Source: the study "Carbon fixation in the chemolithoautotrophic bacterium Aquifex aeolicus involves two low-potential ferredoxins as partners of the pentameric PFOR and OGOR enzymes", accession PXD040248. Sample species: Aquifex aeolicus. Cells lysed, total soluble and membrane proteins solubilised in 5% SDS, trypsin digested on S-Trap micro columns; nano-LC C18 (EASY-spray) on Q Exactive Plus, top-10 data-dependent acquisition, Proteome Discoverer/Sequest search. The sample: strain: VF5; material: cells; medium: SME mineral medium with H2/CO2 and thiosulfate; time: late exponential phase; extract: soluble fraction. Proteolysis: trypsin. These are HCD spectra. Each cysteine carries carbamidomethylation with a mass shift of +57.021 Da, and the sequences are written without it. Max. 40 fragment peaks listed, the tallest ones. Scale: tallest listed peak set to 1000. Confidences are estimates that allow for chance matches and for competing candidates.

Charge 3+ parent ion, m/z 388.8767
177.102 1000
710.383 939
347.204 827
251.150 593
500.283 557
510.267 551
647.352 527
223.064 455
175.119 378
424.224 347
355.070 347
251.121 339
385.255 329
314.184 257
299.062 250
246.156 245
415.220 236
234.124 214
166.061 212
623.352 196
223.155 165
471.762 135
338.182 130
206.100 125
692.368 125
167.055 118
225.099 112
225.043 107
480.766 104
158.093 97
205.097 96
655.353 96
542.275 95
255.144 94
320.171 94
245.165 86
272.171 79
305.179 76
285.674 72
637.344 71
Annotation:
175.12: y1 +R
246.16: y2 +A
347.20: y3 +T
510.27: y4 +Y
623.35: y5 +L
710.38: y6 +S
424.22: y7^2 +H
480.77: y8^2 +L
205.10: b2 +GF
542.28: b5 +LHS
655.35: b6 +L
158.09: y1-NH3
692.37: y6-H2O
415.22: y7-H2O^2
471.76: y8-H2O^2
637.34: b6-H2O
177.10: a2
223.16: internal-LH-CO
225.10: internal-HS
251.15: internal-LH
320.17: internal-LHS-H2O
338.18: internal-LHS
Likeliest peptide: GFLHSLYTAR - confident, 99%
Chemical formula: C54H81N15O14
Precursor error: -0.4 ppm
Intensity explained: 61%
Bond coverage: 8 of 9
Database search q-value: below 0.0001
Organism: Aquifex aeolicus
Measured neutral mass: 1163.608 Da
Order taken from the database: G1-F2